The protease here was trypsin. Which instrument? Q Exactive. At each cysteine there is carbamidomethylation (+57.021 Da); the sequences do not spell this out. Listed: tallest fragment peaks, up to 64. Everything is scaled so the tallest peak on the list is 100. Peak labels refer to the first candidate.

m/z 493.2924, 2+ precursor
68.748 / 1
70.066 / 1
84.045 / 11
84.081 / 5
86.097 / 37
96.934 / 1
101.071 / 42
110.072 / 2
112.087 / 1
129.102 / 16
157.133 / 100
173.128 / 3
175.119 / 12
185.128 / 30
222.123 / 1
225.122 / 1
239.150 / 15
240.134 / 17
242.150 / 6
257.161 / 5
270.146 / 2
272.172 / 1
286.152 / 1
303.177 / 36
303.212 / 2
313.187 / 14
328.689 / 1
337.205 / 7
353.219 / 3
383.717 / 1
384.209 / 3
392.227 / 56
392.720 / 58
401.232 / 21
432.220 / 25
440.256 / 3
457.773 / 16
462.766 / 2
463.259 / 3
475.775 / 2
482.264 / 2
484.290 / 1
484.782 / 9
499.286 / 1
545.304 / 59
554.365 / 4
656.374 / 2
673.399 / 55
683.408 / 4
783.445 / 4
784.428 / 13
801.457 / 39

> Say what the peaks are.
y1+ 175.119
y2+ 303.177
y3+ 432.220
y4+ 545.304
y5+ 673.399
y5++ 337.205
y6+ 801.457
y6++ 401.232
y7++ 457.773
b2+ 185.128
b3+ 313.187
b5+ 554.365
b6+ 683.408
y2-NH3+ 286.152
y5-NH3+ 656.374
y5-NH3++ 328.689
y6-H2O+ 783.445
y6-NH3+ 784.428
y6-H2O++ 392.227
y6-NH3++ 392.720
a2+ 157.133
precursor-H2O++ 484.290
precursor-NH3++ 484.782
IQ internal 242.150
QK internal 257.161
QKLE internal 499.286
imm. E-H2O 84.045
imm. K-NH3 84.081
imm. L/I 86.097
imm. Q 101.071
imm. R-NH3 112.087

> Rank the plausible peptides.
  AIQKLEQR	secure

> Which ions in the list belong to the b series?
b2, b3, b5 and b6.